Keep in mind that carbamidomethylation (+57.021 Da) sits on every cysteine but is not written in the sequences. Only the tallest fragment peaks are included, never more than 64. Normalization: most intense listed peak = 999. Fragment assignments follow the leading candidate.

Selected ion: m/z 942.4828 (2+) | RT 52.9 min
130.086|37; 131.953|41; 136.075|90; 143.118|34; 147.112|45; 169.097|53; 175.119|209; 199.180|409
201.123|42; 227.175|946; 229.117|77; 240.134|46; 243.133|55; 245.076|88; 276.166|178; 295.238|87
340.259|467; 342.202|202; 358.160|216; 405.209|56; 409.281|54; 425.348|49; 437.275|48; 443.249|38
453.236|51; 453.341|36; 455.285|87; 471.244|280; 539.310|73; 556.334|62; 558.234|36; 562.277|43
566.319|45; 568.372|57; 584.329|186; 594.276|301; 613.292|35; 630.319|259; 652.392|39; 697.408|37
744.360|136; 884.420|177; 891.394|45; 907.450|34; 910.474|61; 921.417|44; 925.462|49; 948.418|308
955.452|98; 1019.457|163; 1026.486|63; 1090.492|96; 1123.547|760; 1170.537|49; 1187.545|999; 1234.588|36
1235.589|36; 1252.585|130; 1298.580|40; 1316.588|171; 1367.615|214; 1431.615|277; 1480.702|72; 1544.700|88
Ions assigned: [(169.097, "int PA"), (175.119, "y1"), (199.180, "a2"), (201.123, "int LD-CO"), (227.175, "b2"), (229.117, "int LD"), (240.134, "int PAA"), (245.076, "int DE"), (276.166, "y2"), (340.259, "b3"), (342.202, "int LLD"), (358.160, "int LDE"), (405.209, "y3"), (425.348, "a4"), (453.341, "b4"), (455.285, "int LLLD"), (471.244, "int LLDE"), (558.234, "int PAAGM[Oxidation]N"), (562.277, "y11-CH4SO++"), (568.372, "b5"), (594.276, "y11++"), (613.292, "y5-NH3"), (630.319, "y5"), (697.408, "b6"), (744.360, "y6"), (884.420, "y8-CH4SO"), (891.394, "y7"), (910.474, "precursor-CH4SO++"), (948.418, "y8"), (955.452, "y9-CH4SO"), (1019.457, "y9"), (1090.492, "y10"), (1123.547, "y11-CH4SO"), (1187.545, "y11"), (1252.585, "y12-CH4SO"), (1298.580, "y12-H2O"), (1316.588, "y12"), (1367.615, "y13-CH4SO"), (1431.615, "y13"), (1480.702, "y14-CH4SO"), (1544.700, "y14")]
Proposed sequence: LLLLDEPAAGM[Oxidation]NPQETR, probability 0.99
PTMs: oxidation on M11 | Formula: C80H134N22O28S | Mass error: +2.8 ppm | Explained intensity: 86% | Bonds covered: 14 of 16 | Precursor neutral mass: 1882.951 Da | Stretches of unproven order: P13-Q14

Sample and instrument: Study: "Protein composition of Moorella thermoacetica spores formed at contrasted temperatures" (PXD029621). In terms of species, the sample is from Moorella thermoacetica ATCC 39073. The study asks how sporulation temperature affects the structure and protein composition of Moorella thermoacetica spores. Spores were produced at the optimal (55 °C) or low-limit (45 °C) temperature, and total spore protein extracts were compared by label-free shotgun proteomics on three biological replicates per temperature. The sample: strain: ATCC 39073; material: spores; treatment: sporulation at 55 °C; medium: meat liver agar; extract: total spore protein extract. Proteolysis: trypsin. Spectra were acquired by HCD fragmentation; the instrument was Exactive Plus.